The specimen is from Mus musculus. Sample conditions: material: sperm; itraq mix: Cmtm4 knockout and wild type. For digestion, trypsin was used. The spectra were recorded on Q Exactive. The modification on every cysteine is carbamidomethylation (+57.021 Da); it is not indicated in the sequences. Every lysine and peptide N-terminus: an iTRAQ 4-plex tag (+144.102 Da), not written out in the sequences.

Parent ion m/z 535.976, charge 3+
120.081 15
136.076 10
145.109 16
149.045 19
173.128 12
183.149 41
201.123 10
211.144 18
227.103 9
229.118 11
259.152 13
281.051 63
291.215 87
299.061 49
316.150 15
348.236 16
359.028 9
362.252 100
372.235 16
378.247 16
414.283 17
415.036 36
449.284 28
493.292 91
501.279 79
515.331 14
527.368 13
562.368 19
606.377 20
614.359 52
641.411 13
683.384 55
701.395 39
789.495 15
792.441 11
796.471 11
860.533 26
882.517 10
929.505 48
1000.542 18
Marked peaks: 362.252 is y2, 493.292 is y3, 291.215 is y1, 501.279 is b3, 683.384 is b5-H2O, 614.359 is b4, 929.505 is b7, 701.395 is b5, 606.377 is y4, 1000.542 is b8, 145.109 is whole tag, 372.235 is b2, 316.150 is int. SID, 259.152 is b1, 173.128 is int. IS-CO, 792.441 is y6, 796.471 is b6-H2O, 229.118 is int. ID, 201.123 is int. IS
Shortlist:
1) NLEISIDALMAK [99%]
Molecular formula: C65[13C]6H124N16[15N]2O21S; Calculated monoisotopic mass: 1604.9051 Da; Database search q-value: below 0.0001; Organism: Mus musculus; Observed mass: 1604.906 Da; Residues whose order the peaks leave open: none